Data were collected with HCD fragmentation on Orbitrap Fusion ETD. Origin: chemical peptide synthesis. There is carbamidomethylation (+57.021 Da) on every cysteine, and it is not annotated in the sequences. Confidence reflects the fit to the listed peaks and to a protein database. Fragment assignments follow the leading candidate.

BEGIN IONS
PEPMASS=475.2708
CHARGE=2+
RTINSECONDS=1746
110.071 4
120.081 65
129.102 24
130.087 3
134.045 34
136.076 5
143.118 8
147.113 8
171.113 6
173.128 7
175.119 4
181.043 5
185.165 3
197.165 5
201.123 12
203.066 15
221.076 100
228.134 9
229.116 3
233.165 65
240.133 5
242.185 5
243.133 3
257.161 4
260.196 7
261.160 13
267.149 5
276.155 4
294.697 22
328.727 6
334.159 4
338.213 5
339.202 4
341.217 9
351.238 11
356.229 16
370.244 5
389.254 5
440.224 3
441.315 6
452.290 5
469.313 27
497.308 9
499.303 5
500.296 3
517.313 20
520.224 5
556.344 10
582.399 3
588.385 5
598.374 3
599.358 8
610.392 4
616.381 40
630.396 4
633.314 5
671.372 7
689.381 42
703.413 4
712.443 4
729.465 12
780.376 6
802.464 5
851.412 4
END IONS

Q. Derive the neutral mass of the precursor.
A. 948.527 Da [(m/z − 1.00728) × 2].

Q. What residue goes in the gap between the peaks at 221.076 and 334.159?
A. The spacing of 113.083 matches leucine or isoleucine (L/I), whose residue mass is 113.084.

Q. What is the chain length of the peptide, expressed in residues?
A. 8 residues in total.

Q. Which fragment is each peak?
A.
m/z 221.076: y2
m/z 120.081: immonium F
m/z 233.165: a2
m/z 689.381: y6
m/z 616.381: b5
m/z 134.045: y1
m/z 469.313: internal IKQV
m/z 517.313: b4
m/z 356.229: b6-H2O^2
m/z 203.066: y2-H2O
m/z 261.160: b2
m/z 729.465: b6
m/z 201.123: internal LS
m/z 228.134: internal QV
m/z 341.217: internal QVL
m/z 599.358: b5-NH3
m/z 671.372: y6-H2O
m/z 173.128: internal LS-CO
m/z 389.254: b3
m/z 499.303: b4-H2O
m/z 588.385: a5
m/z 802.464: y7
m/z 370.244: internal IKQ
m/z 242.185: internal IK
m/z 712.443: b6-NH3
m/z 257.161: internal KQ
m/z 334.159: y3
m/z 598.374: b5-H2O

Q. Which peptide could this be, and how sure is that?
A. FIKQVLSD
Confidence in the match: high

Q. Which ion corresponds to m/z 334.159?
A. m/z 334.159, ion y3, the last 3 residues (LSD), charge 1+.

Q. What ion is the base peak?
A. m/z 221.076 is labelled y2, which refers to the last 2 residues (SD), charge 1+.

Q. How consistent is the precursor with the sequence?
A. Theoretical m/z 475.2713; mass error -1.0 ppm.

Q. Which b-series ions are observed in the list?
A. b2, b3, b4, b5 and b6.